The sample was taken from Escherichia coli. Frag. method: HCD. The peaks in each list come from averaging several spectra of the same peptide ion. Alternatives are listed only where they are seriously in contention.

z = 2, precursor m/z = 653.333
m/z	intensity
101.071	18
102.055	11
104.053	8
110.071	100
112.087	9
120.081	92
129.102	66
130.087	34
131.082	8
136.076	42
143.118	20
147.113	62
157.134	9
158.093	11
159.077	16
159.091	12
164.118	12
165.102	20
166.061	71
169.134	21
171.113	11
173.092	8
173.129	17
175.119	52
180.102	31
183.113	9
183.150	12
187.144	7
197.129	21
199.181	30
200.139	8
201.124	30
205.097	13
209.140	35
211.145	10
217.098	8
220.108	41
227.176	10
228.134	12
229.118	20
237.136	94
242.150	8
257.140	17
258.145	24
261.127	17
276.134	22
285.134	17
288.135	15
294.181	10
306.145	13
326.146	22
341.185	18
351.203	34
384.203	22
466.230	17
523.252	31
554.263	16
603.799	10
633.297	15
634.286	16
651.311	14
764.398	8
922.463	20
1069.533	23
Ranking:
1. VHFSAIQGN(+0.98)GFK	confident, 99%
Chemical formula: C60H88N16O17; Monoisotopic mass: 1304.6513 Da; Share of listed intensity explained: 53%; Source protein: Cold shock-like protein CspC (cspC, P0A9Y6); Stretches of unproven order: S4-A5
Labelled peaks:
  110.071 Imm-H
  237.136 b2
  120.081 Imm-F
  129.102 y1-H2O
  147.113 y1
  209.140 a2
  351.203 y3
  130.087 y1-NH3
  523.252 y5
  1069.533 y10
  384.203 b3
  922.463 y9
  101.071 Imm-Q
  285.134 int. HF
  466.230 y4
  257.140 int. HF-CO
  634.286 y6-NH3
  159.077 int. SA
  288.135 int. FSA-H2O
  651.311 y6
  205.097 int. GF
  306.145 int. FSA
  294.181 y2
  603.799 y11^2
  131.082 int. SA-CO
  764.398 y7
  242.150 int. IQ